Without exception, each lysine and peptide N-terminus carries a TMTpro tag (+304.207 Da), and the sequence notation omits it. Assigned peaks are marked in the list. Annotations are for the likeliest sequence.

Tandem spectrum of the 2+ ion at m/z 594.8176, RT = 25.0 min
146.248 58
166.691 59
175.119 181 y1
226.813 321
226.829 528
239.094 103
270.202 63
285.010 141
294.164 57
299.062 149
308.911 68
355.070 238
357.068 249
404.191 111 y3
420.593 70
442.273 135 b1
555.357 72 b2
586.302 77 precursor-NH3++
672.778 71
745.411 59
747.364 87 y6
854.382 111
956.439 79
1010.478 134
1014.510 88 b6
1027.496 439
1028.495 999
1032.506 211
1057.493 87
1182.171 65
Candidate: HLTENDR (90%)
Modified residues: only the fixed ones
Calculated monoisotopic mass: 1187.6219 Da
Explained intensity: 15%
Backbone bonds with an ion: 4 of 6
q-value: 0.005
Observed mass: 1187.621 Da
Residues the ladder does not order: T3-E4, N5-D6

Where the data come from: Proteolytic enzyme: trypsin. The instrument in this experiment was Orbitrap Fusion Lumos.